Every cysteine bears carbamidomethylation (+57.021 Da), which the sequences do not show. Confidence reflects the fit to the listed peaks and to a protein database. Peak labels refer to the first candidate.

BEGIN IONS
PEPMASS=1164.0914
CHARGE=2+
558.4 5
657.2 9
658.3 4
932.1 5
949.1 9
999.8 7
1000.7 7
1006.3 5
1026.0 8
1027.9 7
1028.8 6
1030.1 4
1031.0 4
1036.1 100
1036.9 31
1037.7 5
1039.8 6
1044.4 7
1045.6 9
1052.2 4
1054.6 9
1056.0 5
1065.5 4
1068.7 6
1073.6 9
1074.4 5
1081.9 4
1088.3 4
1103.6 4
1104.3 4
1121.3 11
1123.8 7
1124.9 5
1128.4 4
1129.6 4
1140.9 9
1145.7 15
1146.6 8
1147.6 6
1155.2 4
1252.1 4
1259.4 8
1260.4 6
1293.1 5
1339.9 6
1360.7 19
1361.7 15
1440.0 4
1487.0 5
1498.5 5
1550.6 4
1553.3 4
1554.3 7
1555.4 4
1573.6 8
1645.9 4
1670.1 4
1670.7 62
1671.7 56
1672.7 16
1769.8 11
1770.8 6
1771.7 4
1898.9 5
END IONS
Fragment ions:
y10: 1073.6
y11: 1259.4
y12: 1360.7
y14: 1573.6
y15: 1670.7
y16: 1769.8
y17: 1898.9
b5: 558.4
b6: 657.2
b13: 1498.5
parent-H2O^2+: 1155.2
b6 M+1: 658.3
y11 M+1: 1260.4
y12 M+1: 1361.7
y15 M+1: 1671.7
y16 M+1: 1770.8
Proposed sequence: ETVVEVPNVTWEDIGGLDNIK, probability 90%
Elemental formula: C103H163N25O36; Calculated mass: 2326.1693 Da; Backbone bonds with an ion: 8 of 20; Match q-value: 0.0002; Observed mass: 2326.168 Da; Order not shown by the fragments: E1-V4, N8-V9, E12-D13, I14-K21

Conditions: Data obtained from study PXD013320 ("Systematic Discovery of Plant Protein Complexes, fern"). The origin of the sample is Ceratopteris richardii. Conditions of this sample: run type: fraction series; material: frond extract; extract: native extract, size exclusion chromatography. Proteolysis was carried out with trypsin. Tandem mass spectra were obtained on Orbitrap Fusion. Expect fragment mass errors of up to 0.5 m/z.